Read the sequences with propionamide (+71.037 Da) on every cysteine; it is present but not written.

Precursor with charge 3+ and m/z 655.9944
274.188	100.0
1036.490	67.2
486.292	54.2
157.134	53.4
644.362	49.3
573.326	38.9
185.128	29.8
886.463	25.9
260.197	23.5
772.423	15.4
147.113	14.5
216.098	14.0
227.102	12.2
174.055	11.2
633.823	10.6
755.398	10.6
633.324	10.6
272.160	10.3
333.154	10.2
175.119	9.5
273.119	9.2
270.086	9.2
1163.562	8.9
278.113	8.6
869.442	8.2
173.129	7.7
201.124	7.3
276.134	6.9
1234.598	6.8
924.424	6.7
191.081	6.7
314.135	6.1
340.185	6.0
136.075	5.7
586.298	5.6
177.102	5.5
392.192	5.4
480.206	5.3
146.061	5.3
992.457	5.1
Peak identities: 486.292 -> y4 | 157.134 -> a2 | 644.362 -> y6 | 573.326 -> y5 | 185.128 -> b2 | 886.463 -> y8 | 260.197 -> y2 | 772.423 -> y7 | 147.113 -> y1 | 216.098 -> int. SQ | 227.102 -> int. PE | 755.398 -> y7-NH3 | 272.160 -> b3 | 333.154 -> int. QGF | 273.119 -> int. SQG | 1163.562 -> y10 | 278.113 -> int. SW[+3.9949] | 869.442 -> y8-NH3 | 173.129 -> int. LS-CO | 201.124 -> int. LS | 276.134 -> int. FQ | 1234.598 -> y11 | 314.135 -> int. SPE | 340.185 -> int. PEI | 586.298 -> b6-H2O
Possible peptides:
#1 ALSQGFQASW[+3.9949]NQASPEIK, 85%
#2 something unlisted, 15%
Error: +1.1 ppm | Bond coverage: 11 of 17 | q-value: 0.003 | From protein: Retinol dehydrogenase 16 (all-trans) (RDH16, A0A3Q1N166) | Position in protein: 241-258 | Protein's organism: Bos taurus | Residues the ladder does not order: A1-L2, Q4-Q7, S9-W10, P15-E16

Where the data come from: Sample organism: Bos taurus. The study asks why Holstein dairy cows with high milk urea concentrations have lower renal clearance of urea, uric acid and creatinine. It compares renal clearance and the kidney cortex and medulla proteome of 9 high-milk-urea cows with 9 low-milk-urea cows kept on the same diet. Recorded for this sample: strain: German Holstein; material: kidney cortex and medulla; medium: total mixed ration, 15% crude protein. Digested with trypsin. Run on Q Exactive HF.